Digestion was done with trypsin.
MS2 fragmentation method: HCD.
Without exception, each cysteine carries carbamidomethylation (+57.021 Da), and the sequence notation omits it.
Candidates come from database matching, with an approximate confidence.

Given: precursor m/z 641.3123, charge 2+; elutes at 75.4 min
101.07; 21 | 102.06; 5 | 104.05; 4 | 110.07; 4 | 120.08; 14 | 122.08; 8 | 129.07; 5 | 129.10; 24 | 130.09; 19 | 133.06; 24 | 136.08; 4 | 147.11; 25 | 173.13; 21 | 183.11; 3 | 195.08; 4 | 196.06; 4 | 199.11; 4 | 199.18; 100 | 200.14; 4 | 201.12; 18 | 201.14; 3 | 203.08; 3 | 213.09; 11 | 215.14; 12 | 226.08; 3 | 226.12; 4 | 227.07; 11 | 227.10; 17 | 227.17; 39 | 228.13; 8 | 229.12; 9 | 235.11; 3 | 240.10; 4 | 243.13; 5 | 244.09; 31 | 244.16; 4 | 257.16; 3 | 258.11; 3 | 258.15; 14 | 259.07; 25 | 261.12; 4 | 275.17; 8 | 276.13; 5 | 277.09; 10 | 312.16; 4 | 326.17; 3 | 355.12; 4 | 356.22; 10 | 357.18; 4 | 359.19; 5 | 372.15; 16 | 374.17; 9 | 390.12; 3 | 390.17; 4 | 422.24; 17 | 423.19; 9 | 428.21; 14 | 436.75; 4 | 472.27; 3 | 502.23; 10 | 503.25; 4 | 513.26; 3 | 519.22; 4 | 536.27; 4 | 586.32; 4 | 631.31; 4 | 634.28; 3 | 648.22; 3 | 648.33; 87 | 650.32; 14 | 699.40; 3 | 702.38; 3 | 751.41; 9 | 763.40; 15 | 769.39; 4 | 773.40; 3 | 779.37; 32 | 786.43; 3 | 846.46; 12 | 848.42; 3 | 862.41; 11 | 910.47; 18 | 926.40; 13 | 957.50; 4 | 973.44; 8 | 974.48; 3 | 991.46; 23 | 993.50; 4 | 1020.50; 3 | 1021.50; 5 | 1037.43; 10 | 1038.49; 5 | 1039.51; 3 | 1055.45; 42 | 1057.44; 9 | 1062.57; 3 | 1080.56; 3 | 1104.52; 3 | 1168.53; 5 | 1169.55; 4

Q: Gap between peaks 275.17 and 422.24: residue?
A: Here the gap is 147.07, a match for phenylalanine (F) with its residue mass of 147.07.

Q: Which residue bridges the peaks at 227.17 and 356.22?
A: Subtraction gives 129.05, which matches the residue mass of glutamate (E) (129.04).

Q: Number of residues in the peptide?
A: A total of 10 residues.

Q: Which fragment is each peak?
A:
y1	147.11
y2	275.17
y3	422.24
y5	648.33
y6	779.37
y7	926.40
y8	1055.45
y9	1168.53
b2	227.17
b3	356.22
b4	503.25
y1-H2O	129.10
y1-NH3	130.09
y2-H2O	257.16
y2-NH3	258.15
y5-NH3	631.31
y7-CH4SO	862.41
y8-CH4SO	991.46
y8-H2O	1037.43
y8-H2O++	519.22
a2	199.18
int. PE-CO	199.11
int. IE-CO	215.14
int. PE	227.10
int. IE	243.13
int. EM(ox)-H2O	259.07
int. FQ	276.13
int. EM(ox)	277.09
int. PEF	374.17
int. IEM(ox)	390.17
int. PEFQ	502.23
immonium Q	101.07
immonium E	102.06
immonium M	104.05
immonium F	120.08

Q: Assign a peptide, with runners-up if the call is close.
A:
1. IIEM(ox)MPEFQK (prob. 99%)

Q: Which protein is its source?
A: Cytosolic 5'-nucleotidase 3A (NT5C3A, Q9H0P0), residues 48 to 57.

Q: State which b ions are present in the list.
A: b2, b3 and b4.

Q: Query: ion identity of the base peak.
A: That's a2 at m/z 199.18, in other words the first 2 residues (II), charge 1+, minus CO.